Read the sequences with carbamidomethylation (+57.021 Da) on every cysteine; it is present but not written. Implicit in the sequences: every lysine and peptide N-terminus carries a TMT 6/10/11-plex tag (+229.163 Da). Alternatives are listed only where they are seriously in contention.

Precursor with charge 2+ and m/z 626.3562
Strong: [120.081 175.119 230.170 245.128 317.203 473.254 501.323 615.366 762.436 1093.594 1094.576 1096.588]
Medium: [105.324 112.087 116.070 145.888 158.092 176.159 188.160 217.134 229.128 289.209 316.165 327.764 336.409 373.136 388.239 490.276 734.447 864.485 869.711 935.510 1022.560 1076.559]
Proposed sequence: SALNFPFAR (near certain, 99%)
Chemical formula: C56[13C]4H91N14[15N]O14; Matched intensity: 72%; Source protein: Microtubule-associated serine/threonine-protein kinase 3 (MAST3, O60307); Position in protein: 69-77; Organism: Homo sapiens; Precursor neutral mass: 1250.698 Da; Stretches of unproven order: P6-A8
Assignments:
- 175.12: y1
- 490.28: y4
- 935.51: y8
- 317.20: b1
- 388.24: b2
- 501.32: b3
- 615.37: b4
- 762.44: b5
- 158.09: y1-NH3
- 229.13: y2-NH3
- 473.25: y4-NH3
- 289.21: a1
- 217.13: int(FP-CO)
- 245.13: int(FP)
- 316.17: int(PFA)
- 112.09: R-NH3 immonium
- 120.08: F immonium
- 230.17: cleaved tag

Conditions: Material from Homo sapiens was analysed. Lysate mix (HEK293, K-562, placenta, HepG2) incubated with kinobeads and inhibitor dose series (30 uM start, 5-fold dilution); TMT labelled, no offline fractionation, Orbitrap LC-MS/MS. The sample: material: lysate mix of HEK293, K-562, HepG2 cells and placenta; method: kinobeads pull-down, TMT labelled. Protease for the digest: trypsin.